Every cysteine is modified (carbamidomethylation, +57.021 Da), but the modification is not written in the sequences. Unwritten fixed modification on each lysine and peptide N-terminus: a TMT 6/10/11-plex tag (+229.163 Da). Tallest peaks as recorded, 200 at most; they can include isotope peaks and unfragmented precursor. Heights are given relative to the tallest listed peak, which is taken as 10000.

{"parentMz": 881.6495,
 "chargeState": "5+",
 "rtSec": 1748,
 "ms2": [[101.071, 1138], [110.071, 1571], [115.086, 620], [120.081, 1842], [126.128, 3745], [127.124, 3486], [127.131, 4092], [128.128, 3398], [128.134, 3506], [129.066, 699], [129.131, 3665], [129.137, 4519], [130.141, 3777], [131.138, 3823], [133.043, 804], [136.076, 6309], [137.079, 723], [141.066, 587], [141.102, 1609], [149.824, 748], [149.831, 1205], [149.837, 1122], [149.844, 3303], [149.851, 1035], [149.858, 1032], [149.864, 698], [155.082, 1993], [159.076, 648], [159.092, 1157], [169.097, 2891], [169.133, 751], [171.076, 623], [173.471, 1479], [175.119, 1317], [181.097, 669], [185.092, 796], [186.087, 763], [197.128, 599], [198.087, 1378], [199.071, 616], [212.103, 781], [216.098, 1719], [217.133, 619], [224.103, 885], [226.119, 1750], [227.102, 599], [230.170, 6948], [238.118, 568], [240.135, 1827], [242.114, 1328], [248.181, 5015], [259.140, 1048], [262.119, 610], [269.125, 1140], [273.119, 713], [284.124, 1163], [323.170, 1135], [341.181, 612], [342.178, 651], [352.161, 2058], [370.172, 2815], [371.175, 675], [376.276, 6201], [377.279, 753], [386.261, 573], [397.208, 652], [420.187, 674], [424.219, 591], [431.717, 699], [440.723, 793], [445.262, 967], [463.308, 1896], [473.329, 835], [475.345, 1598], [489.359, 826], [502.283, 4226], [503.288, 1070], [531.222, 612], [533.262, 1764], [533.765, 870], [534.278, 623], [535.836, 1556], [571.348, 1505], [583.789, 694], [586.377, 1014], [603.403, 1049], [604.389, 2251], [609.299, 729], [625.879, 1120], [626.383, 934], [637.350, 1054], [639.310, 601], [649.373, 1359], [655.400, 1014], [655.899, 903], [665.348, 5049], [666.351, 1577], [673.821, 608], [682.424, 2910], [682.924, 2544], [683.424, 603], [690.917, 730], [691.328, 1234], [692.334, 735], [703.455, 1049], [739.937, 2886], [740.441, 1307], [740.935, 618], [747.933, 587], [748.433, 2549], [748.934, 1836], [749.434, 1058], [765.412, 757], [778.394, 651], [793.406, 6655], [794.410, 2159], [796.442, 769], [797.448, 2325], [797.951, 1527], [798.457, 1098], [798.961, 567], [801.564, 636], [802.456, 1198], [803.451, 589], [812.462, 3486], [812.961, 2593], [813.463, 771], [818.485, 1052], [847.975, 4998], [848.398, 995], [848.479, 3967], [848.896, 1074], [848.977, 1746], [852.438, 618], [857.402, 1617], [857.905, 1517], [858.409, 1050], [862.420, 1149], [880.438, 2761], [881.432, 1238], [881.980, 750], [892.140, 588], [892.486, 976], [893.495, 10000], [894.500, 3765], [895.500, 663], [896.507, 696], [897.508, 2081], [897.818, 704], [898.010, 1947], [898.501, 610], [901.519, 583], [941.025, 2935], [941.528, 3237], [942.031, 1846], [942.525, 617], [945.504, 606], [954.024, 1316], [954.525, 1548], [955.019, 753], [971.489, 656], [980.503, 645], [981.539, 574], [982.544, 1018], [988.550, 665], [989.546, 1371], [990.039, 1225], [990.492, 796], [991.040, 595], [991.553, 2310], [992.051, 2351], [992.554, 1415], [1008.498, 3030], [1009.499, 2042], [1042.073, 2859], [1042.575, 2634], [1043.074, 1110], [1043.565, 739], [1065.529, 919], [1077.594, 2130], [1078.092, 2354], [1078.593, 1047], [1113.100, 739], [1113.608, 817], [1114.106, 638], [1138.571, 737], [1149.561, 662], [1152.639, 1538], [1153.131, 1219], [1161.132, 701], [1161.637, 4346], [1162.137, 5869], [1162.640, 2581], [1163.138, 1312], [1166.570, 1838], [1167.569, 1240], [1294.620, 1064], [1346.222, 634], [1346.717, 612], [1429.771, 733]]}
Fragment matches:
376.276 y1
463.308 y2
649.373 y4
796.442 y5
893.495 y6
625.879 y7++
682.424 y8++
739.937 y9++
797.448 y10++
847.975 y11++
897.508 y12++
941.025 y13++
991.553 y14++
1042.073 y15++
1077.594 y16++
1113.100 y17++
1161.637 y18++
1346.222 y22++
897.818 y22+++
445.262 b3
502.283 b4
665.348 b5
793.406 b6
1008.498 b8
1166.570 b10
1294.620 b11
982.544 y14-H2O++
1152.639 y18-H2O++
862.420 b7-H2O
990.492 b8-H2O
637.350 a5
765.412 a6
980.503 a8
1138.571 a10
129.066 int(GA)
141.066 int(GT-H2O)
141.102 int(AP-CO)
155.082 int(PG)
159.076 int(GT)
169.097 int(AP)
186.087 int(QG)
198.087 int(QS-H2O)
216.098 int(QS)
224.103 int(PGS-H2O)
226.119 int(QP)
240.135 int(PAA)
242.114 int(PGS)
262.119 int(FN)
273.119 int(SQG)
341.181 int(PAAT)
370.172 int(PGSQ)
420.187 int(AGYQ)
586.377 int(DLK)
101.071 immonium Q
120.081 immonium F
136.076 immonium Y
230.170 whole tag
126.128 tag reporter
127.124 tag reporter
127.131 tag reporter
128.128 tag reporter
128.134 tag reporter
129.131 tag reporter
129.137 tag reporter
130.141 tag reporter
131.138 tag reporter
137.079 immonium Y M+1
371.175 int(PGSQ) M+1
377.279 y1 M+1
503.288 b4 M+1
626.383 y7++ M+1
666.351 b5 M+1
682.924 y8++ M+1
683.424 y8++ M+2
740.441 y9++ M+1
794.410 b6 M+1
797.951 y10++ M+1
798.457 y10++ M+2
798.961 y10++ M+3
848.479 y11++ M+1
848.977 y11++ M+2
894.500 y6 M+1
895.500 y6 M+2
896.507 y6 M+3
898.010 y12++ M+1
941.528 y13++ M+1
942.031 y13++ M+2
942.525 y13++ M+3
992.051 y14++ M+1
992.554 y14++ M+2
1009.499 b8 M+1
1042.575 y15++ M+1
1043.074 y15++ M+2
1078.092 y16++ M+1
1078.593 y16++ M+2
1113.608 y17++ M+1
1114.106 y17++ M+2
1153.131 y18-H2O++ M+1
1162.137 y18++ M+1
1162.640 y18++ M+2
1163.138 y18++ M+3
1167.569 b10 M+1
1346.717 y22++ M+1
Possible identities:
1) SGAGYQSQGTQSFNAPGSQPAATTSVTDDLKPFGESK (prob. 99%)
Molecular formula: C182[13C]12H302N47[15N]3O66; Theoretical neutral mass: 4403.2126 Da; Explained intensity: 68%; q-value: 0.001; Protein's organism: Chaetomium thermophilum; Neutral mass: 4403.211 Da; Residues whose order the peaks leave open: S1-A3, S7-Q8, G9-T10, S12-A15, P16-Q19, G34-E35

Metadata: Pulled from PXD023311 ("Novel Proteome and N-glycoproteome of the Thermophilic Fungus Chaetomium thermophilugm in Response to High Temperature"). The sample was taken from Thermochaetoides thermophila. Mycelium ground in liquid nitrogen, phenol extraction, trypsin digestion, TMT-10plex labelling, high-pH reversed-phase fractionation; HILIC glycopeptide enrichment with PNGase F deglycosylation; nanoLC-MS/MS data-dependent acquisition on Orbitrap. The sample: strain: CGMCC 3.17990; material: mycelium; medium: CCM medium; time: 3 days growth; temperature: 30, 50 and 55 °C mixed in one TMT set; fraction: 2. The enzyme used for digestion was trypsin. Fragment spectra were generated by HCD and measured on Q Exactive Plus.